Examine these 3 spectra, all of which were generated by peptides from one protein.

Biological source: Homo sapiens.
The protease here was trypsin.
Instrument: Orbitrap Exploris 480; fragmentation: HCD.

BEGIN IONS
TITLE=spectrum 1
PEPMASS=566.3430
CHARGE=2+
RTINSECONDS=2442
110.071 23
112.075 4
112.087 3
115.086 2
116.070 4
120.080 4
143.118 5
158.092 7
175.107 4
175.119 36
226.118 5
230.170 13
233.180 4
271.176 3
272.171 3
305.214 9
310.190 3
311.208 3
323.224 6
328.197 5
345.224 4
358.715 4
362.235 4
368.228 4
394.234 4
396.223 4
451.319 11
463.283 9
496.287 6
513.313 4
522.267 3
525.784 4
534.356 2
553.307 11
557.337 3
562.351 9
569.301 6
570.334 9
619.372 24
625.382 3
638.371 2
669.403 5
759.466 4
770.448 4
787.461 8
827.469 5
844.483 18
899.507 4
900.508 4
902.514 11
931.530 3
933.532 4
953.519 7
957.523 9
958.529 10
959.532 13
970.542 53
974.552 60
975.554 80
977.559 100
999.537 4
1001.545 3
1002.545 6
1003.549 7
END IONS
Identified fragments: 175.119 (y1 +R) | 345.224 (y3 +GI) | 513.313 (y5 +PA) | 570.334 (y6 +G) | 669.403 (y7 +V) | 770.448 (y8 +T) | 362.235 (b1 +[TMTpro]-G) | 463.283 (b2 +T) | 562.351 (b3 +V) | 619.372 (b4 +G) | 787.461 (b6 +PA) | 844.483 (b7 +G) | 158.092 (y1-NH3) | 271.176 (y2-NH3) | 328.197 (y3-NH3) | 496.287 (y5-NH3) | 553.307 (y6-NH3) | 534.356 (a3) | 759.466 (a6) | 557.337 (p-H2O²⁺) | 226.118 (int(GPA)) | 112.087 (R-NH3 immonium) | 305.214 (whole tag)
Match: [TMTpro]-GTVGPAGIR (prob. 99%)

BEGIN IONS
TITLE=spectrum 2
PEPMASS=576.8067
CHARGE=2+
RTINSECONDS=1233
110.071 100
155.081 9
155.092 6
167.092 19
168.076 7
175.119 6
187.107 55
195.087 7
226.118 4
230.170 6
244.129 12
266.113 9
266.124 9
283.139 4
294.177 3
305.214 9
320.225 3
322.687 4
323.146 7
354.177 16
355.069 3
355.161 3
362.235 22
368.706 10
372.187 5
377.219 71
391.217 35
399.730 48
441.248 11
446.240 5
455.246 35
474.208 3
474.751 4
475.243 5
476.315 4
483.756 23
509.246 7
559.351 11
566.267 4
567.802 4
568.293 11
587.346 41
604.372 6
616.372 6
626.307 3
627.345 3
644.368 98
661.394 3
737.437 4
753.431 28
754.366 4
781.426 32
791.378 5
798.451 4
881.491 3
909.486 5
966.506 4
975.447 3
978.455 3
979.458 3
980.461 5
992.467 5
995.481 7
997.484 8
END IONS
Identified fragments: 187.107 (y2 +PA) | 244.129 (y3 +G) | 372.187 (y4 +Q) | 509.246 (y5 +H) | 566.267 (y6 +G) | 791.378 (y8 +PQ) | 362.235 (b1 +[TMTpro]-G) | 587.346 (b3 +PQ) | 644.368 (b4 +G) | 781.426 (b5 +H) | 391.217 (b5²⁺) | 909.486 (b6 +Q) | 455.246 (b6²⁺) | 966.506 (b7 +G) | 483.756 (b7²⁺) | 226.118 (y3-H2O) | 354.177 (y4-H2O) | 355.161 (y4-NH3) | 627.345 (b4-NH3) | 446.240 (b6-H2O²⁺) | 474.751 (b7-H2O²⁺) | 475.243 (b7-NH3²⁺) | 559.351 (a3) | 616.372 (a4) | 753.431 (a5) | 881.491 (a6) | 567.802 (p-H2O²⁺) | 568.293 (p-NH3²⁺) | 155.081 (int(GP)) | 167.092 (int(GH-CO)) | 195.087 (int(GH)) | 266.124 (int(HQ)) | 283.139 (int(PQG)) | 323.146 (int(QGH)) | 110.071 (H immonium) | 305.214 (whole tag)
Match: [TMTpro]-GPQGHQGPA (prob. 99%)

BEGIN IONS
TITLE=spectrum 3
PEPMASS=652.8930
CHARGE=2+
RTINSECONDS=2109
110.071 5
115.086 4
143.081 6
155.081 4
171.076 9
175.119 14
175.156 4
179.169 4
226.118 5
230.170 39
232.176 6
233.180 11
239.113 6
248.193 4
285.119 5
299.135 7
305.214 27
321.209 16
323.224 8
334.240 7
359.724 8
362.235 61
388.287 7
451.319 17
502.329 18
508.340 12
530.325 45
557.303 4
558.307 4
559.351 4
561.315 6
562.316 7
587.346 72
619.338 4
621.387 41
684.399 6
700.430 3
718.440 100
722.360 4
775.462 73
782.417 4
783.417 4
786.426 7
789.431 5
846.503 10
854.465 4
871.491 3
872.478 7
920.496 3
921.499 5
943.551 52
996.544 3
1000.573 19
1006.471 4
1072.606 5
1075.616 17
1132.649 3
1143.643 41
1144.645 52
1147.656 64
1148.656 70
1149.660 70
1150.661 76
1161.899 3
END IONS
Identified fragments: 451.319 (y1 +K[TMTpro]) | 508.340 (y2 +G) | 621.387 (y3 +P[Oxidation]) | 718.440 (y4 +P) | 359.724 (y4²⁺) | 775.462 (y5 +G) | 846.503 (y6 +A) | 943.551 (y7 +P) | 362.235 (b1 +[TMTpro]-G) | 530.325 (b3 +PA) | 587.346 (b4 +G) | 684.399 (b5 +P) | 854.465 (b7 +P[Oxidation]G) | 700.430 (y4-H2O) | 334.240 (a1) | 502.329 (a3) | 559.351 (a4) | 143.081 (int(P[Oxidation]G-CO)) | 155.081 (int(GP)) | 171.076 (int(P[Oxidation]G)) | 226.118 (int(PAG)) | 305.214 (whole tag)
Match: [TMTpro]-GPAGPP[Oxidation]GK[TMTpro] (prob. 90%)

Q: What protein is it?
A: Collagen alpha-2(I) chain (COL1A2, P08123).

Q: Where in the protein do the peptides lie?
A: GPAGPPGK (133-140), GTVGPAGIR (1072-1080), GPQGHQGPA (1081-1089).

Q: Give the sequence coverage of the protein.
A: The covered part amounts to 26 of 1366 residues (2%).